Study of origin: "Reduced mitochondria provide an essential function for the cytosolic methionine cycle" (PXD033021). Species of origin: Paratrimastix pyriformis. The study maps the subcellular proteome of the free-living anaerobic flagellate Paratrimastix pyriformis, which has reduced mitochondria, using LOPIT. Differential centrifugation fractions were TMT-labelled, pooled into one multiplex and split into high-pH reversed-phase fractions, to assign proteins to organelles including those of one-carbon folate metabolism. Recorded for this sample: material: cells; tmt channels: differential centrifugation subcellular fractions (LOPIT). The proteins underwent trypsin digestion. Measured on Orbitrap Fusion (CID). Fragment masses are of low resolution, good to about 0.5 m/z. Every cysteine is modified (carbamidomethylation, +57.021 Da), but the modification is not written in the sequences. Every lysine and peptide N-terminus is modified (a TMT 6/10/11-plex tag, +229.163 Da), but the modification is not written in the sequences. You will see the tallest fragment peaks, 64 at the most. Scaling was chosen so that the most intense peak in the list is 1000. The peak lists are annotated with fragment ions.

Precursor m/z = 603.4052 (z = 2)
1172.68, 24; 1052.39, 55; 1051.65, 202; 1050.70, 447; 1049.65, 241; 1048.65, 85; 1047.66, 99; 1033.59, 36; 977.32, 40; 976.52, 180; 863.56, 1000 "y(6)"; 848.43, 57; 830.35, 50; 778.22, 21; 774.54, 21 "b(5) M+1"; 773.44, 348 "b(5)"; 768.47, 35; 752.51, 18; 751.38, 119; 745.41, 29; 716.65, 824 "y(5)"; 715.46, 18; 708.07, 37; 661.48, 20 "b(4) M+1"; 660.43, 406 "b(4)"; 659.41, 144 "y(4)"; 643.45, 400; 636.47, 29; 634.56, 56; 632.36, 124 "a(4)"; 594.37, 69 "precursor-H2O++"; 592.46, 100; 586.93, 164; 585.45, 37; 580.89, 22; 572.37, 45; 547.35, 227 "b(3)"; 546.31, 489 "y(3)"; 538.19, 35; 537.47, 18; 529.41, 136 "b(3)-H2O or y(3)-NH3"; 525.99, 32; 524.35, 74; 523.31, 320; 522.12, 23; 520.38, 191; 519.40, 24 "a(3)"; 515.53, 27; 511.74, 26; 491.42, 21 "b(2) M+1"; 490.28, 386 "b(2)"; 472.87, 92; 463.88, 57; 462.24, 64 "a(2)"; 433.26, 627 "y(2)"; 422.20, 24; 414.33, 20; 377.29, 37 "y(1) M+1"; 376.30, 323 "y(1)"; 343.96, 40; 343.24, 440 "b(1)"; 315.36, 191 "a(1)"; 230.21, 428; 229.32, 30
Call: LFGLLGK (very strong, 99%)
Molecular formula: C53[13C]8H102N10[15N]2O12
Monoisotopic mass: 1204.7949 Da
Mass error: +0.8 ppm
Backbone bonds with an ion: 6 of 6
From protein: peptidylprolyl isomerase (PAPYR_3419, A0ABQ8UMI2)
Location: 435-441
Residues the ladder does not order: none